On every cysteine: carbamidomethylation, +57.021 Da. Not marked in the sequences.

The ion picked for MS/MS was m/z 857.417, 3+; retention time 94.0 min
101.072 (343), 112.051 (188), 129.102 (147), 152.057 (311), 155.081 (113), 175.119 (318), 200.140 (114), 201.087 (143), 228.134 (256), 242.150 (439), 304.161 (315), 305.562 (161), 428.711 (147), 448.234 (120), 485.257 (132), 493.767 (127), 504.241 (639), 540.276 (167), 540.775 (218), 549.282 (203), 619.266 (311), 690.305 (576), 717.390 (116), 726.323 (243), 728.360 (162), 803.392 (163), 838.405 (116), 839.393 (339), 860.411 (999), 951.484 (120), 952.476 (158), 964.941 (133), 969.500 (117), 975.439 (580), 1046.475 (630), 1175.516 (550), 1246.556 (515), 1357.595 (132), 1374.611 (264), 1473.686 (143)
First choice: QEKNDLQLQVQAEADGLADAEER 0.99
Mods: none
Monoisotopic mass: 2569.2256 Da
Intensity explained: 85%
Stretches of unproven order: Q1-L6, A20-E21
Fragment assignments: 860.411 y8 | 504.241 y4 | 1046.475 y10 | 975.439 y9 | 690.305 y6 | 1175.516 y11 | 1246.556 y12 | 242.150 int(LQ) | 101.072 a1 | 839.393 b7-NH3 | 175.119 y1 | 304.161 y2 | 619.266 y5 | 1374.611 y13 | 228.134 int(QV) | 540.775 b9-NH3++ | 549.282 b9++ | 540.276 b9-H2O++ | 803.392 y7 | 728.360 b6 | 952.476 b8-NH3 | 428.711 b7++ | 201.087 int(AE) | 1473.686 y14 | 485.257 b8++ | 1357.595 y13-NH3 | 951.484 b8-H2O | 969.500 b8 | 838.405 b7-H2O | 200.140 int(QV-CO)

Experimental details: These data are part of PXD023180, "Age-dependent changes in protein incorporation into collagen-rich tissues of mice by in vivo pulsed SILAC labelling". Organism of origin: Mus musculus. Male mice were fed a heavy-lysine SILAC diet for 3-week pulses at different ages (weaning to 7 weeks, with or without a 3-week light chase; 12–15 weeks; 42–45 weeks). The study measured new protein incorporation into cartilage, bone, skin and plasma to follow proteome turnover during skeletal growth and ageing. Experimental condition: treatment: pulsed SILAC heavy lysine diet. Proteins were proteolysed with trypsin. Fragmented using HCD.